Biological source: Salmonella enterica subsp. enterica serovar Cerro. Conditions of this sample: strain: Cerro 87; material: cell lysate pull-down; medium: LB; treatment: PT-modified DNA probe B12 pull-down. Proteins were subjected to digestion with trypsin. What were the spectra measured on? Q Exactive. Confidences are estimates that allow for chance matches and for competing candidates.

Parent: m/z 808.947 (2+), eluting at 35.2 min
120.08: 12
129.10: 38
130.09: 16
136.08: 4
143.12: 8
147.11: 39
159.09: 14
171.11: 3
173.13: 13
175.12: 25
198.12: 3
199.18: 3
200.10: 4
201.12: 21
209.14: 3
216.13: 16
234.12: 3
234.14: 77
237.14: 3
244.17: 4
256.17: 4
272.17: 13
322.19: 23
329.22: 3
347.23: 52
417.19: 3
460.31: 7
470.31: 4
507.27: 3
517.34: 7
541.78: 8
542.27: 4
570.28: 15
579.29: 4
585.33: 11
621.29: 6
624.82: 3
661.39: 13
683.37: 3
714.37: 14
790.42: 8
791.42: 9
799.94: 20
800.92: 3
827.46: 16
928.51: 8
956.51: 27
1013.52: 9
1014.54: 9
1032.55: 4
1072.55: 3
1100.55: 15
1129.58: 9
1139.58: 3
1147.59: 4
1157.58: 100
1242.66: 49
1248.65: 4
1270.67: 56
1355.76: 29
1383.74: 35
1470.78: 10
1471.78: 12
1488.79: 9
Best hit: SLLRDEIEGSGILSK 0.99
Molecular formula: C69H121N19O25
Share of listed intensity explained: 83%
Bonds covered: 12 of 14
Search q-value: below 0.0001
Precursor neutral mass: 1615.879 Da
Order not fixed by the main ion series: S1-L2, L3-R4
Fragment annotation: 147.11 = y1 | 234.14 = y2 | 347.23 = y3 | 460.31 = y4 | 517.34 = y5 | 661.39 = y7 | 790.42 = y8 | 1032.55 = y10 | 1147.59 = y11 | 201.12 = b2 | 470.31 = b4 | 585.33 = b5 | 714.37 = b6 | 827.46 = b7 | 956.51 = b8 | 1013.52 = b9 | 507.27 = b9(2+) | 1100.55 = b10 | 1157.58 = b11 | 579.29 = b11(2+) | 1270.67 = b12 | 1383.74 = b13 | 1470.78 = b14 | 129.10 = y1-H2O | 130.09 = y1-NH3 | 216.13 = y2-H2O | 329.22 = y3-H2O | 322.19 = y7-H2O(2+) | 1014.54 = y10-H2O | 1129.58 = y11-H2O | 541.78 = b10-H2O(2+) | 542.27 = b10-NH3(2+) | 1139.58 = b11-H2O | 570.28 = b11-H2O(2+) | 683.37 = b13-H2O(2+) | 173.13 = a2 | 928.51 = a8 | 1242.66 = a12 | 799.94 = prec-H2O(2+) | 143.12 = internal GI-CO | 171.11 = internal GI | 1471.78 = b14 isotope